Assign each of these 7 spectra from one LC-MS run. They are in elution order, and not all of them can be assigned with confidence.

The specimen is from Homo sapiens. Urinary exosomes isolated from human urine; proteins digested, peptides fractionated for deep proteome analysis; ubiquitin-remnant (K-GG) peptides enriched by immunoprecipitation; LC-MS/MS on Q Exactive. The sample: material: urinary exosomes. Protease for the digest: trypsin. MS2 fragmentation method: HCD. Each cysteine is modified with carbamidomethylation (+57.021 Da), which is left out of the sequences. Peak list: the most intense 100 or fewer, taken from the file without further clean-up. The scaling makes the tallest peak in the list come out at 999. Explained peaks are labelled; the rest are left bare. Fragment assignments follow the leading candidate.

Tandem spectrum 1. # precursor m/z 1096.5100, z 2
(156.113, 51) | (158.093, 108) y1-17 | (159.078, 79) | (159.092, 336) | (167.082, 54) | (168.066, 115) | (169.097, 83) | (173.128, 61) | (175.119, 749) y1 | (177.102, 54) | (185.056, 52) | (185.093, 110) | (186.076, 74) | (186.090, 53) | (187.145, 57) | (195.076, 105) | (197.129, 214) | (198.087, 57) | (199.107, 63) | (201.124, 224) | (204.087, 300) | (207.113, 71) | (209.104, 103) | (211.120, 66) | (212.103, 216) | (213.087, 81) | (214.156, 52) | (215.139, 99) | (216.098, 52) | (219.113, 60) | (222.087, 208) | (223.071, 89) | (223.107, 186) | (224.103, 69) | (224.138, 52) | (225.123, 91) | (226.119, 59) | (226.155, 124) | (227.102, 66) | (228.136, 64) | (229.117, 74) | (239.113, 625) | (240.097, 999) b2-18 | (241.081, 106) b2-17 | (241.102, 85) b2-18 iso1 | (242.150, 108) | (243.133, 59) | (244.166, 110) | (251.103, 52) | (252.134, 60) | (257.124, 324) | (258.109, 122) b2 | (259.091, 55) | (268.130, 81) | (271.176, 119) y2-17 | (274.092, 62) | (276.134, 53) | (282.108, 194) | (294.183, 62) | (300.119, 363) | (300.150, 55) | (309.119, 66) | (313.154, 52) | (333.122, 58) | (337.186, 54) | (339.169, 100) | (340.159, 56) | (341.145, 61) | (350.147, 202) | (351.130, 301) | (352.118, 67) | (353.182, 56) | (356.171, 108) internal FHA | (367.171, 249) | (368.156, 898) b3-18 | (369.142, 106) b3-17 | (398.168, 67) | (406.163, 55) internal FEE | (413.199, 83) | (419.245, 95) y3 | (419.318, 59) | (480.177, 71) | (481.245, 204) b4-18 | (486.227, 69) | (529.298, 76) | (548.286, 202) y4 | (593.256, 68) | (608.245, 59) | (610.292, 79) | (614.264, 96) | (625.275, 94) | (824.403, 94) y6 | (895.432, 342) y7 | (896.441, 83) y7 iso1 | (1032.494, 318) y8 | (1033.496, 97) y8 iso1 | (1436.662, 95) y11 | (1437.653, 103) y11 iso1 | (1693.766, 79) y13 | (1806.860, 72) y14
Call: Q(deam)QQLEQEQFHAFEEMIR 45%; QQQLEQEQFHAFEEMIR picked at isotope +1 25%; QQQ(deam)LEQEQFHAFEEMIR 20%; QQ(deam)QLEQEQFHAFEEMIR 5%

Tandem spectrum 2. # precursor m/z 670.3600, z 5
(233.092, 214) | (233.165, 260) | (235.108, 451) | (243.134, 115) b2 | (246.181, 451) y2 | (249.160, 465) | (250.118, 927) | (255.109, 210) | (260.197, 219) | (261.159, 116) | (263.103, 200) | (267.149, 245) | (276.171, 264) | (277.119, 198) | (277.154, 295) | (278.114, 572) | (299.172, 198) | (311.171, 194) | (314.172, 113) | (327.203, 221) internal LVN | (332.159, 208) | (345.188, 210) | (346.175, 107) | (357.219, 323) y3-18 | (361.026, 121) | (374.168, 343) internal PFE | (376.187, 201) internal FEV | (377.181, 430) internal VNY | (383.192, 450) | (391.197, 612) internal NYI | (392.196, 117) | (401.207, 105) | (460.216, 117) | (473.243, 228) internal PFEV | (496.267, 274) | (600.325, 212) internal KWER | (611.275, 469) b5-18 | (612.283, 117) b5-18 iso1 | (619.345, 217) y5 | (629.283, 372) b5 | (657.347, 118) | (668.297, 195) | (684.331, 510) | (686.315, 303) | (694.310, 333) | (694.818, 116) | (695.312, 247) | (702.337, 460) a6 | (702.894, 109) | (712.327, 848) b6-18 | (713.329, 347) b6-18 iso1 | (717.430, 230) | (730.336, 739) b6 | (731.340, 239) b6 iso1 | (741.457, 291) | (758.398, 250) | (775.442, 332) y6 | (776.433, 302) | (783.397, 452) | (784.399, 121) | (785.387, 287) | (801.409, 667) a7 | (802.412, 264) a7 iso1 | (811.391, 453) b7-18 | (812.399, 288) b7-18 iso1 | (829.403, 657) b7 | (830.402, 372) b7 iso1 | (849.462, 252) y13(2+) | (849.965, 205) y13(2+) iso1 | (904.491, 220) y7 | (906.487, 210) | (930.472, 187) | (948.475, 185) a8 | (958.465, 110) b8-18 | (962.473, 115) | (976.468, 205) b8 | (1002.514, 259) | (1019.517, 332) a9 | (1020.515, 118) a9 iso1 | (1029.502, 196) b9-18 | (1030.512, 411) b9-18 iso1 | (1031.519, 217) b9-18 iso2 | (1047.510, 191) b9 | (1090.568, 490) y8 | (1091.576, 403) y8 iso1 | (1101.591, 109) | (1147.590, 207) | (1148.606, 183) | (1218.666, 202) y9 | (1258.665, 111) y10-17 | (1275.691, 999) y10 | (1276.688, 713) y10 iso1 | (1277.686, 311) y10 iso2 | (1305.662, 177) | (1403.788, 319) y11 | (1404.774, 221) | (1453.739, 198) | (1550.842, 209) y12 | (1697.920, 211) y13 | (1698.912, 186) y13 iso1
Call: ELDRDTVFALVNYIFFKGKWERPFEVK picked at isotope +1 85%
Elemental formula: C160H236N38O41
Calculated monoisotopic mass: 3345.7550 Da

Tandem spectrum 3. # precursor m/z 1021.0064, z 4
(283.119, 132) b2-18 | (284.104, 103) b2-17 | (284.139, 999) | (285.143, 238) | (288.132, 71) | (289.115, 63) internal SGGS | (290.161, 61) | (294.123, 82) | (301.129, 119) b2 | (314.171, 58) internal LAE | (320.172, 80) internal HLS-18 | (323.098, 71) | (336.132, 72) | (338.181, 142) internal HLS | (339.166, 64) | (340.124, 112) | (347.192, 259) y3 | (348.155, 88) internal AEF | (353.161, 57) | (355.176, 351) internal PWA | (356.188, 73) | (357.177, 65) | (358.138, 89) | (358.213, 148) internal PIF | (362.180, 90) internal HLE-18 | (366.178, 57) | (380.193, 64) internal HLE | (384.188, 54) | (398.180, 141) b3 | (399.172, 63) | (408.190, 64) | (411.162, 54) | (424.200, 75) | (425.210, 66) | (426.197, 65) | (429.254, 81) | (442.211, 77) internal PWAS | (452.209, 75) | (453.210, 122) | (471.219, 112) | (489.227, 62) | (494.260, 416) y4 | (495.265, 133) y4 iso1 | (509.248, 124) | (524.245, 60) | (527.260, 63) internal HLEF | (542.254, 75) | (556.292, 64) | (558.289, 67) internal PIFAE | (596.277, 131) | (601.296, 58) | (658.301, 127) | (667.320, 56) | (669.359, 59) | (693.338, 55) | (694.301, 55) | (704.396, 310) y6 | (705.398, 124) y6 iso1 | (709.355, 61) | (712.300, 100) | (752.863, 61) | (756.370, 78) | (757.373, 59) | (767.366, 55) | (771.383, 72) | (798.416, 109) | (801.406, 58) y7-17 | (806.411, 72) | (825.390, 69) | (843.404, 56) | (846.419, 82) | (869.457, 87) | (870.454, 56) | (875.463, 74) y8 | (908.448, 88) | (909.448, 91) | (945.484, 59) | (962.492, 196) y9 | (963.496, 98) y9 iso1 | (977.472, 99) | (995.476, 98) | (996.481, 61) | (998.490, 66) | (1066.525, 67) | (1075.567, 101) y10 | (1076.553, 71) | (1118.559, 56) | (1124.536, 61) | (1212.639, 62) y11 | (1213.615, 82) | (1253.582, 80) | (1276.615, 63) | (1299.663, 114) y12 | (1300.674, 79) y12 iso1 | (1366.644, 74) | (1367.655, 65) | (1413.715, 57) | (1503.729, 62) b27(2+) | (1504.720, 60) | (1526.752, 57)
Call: NWPWASGGSSILAEFGTLHLEFMHLSHLSGNPIFAEK 90%
Elemental formula: C189H274N48O52S
Calculated monoisotopic mass: 4079.9992 Da

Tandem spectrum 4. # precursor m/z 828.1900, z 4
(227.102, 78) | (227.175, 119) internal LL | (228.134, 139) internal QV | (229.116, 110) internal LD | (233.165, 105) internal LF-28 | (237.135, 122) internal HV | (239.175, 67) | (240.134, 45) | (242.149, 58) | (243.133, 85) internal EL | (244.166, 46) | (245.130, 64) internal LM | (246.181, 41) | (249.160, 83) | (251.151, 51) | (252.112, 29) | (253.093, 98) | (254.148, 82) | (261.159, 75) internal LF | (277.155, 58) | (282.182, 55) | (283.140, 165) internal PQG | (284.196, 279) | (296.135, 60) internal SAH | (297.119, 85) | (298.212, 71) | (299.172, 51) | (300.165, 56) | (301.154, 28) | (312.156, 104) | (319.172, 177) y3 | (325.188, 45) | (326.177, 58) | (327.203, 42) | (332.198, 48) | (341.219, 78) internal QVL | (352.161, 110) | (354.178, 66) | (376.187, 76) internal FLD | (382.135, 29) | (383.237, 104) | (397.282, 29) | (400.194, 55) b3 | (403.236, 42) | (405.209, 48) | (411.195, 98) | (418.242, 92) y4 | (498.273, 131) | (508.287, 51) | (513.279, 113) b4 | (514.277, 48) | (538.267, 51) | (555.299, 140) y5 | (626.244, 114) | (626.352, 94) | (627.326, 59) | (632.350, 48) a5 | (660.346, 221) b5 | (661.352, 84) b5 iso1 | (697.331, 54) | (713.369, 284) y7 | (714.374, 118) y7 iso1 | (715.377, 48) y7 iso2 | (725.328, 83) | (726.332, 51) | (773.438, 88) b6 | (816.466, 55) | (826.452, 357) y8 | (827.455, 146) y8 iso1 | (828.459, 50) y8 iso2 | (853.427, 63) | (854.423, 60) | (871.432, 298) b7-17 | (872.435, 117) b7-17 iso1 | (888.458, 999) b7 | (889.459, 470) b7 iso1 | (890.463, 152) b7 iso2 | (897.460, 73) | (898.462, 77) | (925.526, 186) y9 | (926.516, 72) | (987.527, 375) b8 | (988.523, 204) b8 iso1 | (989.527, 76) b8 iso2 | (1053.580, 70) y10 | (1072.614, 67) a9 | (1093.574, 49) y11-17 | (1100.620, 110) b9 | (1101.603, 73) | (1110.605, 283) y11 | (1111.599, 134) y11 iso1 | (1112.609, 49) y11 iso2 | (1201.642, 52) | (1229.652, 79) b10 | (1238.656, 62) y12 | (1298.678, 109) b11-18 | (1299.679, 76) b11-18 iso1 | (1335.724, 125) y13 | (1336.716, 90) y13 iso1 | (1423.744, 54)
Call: RNELFLDVLESVN(deam)LLMSPQGQVLSAHVSGR 75%; RNELFLDVLESVNLLMSPQGQVLSAHVSGR picked at isotope +1 25%

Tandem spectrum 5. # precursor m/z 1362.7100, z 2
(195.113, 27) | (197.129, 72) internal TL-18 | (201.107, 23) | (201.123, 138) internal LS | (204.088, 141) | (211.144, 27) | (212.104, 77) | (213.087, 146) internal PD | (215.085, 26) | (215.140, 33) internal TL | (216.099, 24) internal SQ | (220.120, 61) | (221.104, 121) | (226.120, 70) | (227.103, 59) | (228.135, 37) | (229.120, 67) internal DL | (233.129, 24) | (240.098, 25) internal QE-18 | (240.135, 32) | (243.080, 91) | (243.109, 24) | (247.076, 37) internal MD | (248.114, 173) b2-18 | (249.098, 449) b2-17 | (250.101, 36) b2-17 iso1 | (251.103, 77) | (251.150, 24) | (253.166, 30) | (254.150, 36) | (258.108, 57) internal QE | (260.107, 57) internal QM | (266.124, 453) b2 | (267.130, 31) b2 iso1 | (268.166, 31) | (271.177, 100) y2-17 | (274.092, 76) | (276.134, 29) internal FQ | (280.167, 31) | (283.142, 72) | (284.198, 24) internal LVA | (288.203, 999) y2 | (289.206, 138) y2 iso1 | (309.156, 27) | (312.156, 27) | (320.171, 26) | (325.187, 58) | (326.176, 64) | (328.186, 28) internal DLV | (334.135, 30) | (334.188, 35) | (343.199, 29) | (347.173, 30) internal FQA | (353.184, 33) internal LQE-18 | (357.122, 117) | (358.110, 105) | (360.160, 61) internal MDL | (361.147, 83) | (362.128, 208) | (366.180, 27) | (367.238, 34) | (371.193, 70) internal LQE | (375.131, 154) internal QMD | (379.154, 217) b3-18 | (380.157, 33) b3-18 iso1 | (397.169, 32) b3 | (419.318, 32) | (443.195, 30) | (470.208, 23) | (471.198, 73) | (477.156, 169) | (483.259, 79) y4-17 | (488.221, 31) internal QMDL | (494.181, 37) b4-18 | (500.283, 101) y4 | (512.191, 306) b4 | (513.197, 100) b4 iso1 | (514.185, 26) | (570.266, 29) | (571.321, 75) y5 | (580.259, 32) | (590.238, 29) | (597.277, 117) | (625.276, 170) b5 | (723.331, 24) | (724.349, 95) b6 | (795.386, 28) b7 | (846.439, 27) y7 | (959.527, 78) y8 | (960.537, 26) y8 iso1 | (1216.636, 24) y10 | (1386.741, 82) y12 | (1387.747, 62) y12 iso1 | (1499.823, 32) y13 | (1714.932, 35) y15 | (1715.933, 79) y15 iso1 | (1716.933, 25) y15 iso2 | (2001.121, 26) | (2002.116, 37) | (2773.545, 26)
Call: HQMDLVATLSQLGLQELFQAPDLR picked at isotope +1 85%
Elemental formula: C120H195N33O37S
Calculated monoisotopic mass: 2722.4112 Da

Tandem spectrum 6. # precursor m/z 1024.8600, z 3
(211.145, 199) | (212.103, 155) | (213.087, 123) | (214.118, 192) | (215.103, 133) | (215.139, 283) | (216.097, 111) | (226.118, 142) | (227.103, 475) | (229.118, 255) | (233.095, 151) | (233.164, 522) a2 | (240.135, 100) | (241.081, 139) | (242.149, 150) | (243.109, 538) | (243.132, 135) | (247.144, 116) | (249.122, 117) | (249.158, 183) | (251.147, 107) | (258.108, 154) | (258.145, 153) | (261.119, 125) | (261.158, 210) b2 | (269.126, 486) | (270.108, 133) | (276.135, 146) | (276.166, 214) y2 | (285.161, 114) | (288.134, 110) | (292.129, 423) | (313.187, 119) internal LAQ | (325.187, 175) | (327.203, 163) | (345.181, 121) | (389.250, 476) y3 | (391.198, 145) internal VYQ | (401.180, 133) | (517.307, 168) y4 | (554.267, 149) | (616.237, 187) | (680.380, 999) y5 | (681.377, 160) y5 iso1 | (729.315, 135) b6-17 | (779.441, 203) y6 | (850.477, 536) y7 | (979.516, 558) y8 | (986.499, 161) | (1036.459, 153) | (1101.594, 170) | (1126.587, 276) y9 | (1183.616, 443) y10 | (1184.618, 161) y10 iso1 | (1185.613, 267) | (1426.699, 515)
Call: IFNNQEFAALLAQSVNQGFEAVYQLTR picked at isotope +1 30%; IFNNQEFAALLAQSVN(deam)QGFEAVYQLTR 30%; IFNNQEFAALLAQSVNQ(deam)GFEAVYQLTR 15%

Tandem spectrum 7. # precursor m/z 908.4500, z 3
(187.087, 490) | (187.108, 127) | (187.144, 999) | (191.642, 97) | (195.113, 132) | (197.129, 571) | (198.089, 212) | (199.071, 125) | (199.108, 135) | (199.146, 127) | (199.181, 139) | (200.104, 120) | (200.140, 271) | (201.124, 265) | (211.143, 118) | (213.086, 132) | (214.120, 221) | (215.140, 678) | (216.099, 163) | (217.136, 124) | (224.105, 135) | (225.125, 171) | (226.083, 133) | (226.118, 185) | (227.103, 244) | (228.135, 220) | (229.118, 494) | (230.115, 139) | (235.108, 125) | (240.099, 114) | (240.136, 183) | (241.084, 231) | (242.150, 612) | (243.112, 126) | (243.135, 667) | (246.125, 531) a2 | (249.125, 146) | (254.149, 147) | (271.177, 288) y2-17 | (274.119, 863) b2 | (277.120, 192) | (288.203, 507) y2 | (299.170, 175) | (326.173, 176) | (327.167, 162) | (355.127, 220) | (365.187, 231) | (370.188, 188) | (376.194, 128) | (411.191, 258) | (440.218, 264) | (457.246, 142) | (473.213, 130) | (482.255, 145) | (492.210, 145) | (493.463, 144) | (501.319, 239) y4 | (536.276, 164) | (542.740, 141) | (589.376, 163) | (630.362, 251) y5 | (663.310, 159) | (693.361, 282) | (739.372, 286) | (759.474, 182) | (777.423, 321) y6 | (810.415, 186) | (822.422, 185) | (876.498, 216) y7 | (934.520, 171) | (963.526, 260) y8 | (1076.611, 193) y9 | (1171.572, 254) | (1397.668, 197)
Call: SWVEENLDFNVNAEISVFEVNIR 90%
Elemental formula: C122H183N31O40
Calculated monoisotopic mass: 2722.3239 Da